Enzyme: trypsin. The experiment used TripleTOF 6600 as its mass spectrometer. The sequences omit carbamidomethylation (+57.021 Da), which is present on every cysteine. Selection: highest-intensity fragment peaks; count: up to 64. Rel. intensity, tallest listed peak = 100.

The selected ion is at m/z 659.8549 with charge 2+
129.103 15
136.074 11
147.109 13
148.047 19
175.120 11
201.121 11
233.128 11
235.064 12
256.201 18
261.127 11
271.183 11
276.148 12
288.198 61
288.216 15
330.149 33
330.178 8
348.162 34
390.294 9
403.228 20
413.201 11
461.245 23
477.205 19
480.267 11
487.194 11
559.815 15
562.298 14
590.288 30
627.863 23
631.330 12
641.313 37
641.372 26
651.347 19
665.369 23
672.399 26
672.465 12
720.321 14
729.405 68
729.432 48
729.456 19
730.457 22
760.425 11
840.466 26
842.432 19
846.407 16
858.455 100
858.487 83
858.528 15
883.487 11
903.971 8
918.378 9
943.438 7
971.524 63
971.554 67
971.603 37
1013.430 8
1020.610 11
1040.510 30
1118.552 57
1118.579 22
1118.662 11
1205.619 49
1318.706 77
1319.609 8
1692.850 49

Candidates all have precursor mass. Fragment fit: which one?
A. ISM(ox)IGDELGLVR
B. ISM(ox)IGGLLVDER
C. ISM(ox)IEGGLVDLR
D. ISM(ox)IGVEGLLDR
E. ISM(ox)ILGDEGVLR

Choice C (ISM(ox)IEGGLVDLR). Looking at matched b and y ions, we get 9 for A, 10 for B, 14 for C, 10 for D and 11 for E.

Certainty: 0.99
What each peak is:
  175.120 y1
  288.198 y2
  403.228 y3
  672.399 y6
  729.432 y7
  858.455 y8
  971.554 y9
  1118.579 y10
  559.815 y10^2+
  1205.619 y11
  201.121 b2
  348.162 b3
  461.245 b4
  590.288 b5
  271.183 y2-17
  840.466 y8-18
  330.149 b3-18
  562.298 a5
  627.863 precursor-64^2+
  651.347 precursor-17^2+
  1318.706 precursor
  477.205 internal SM(ox)IE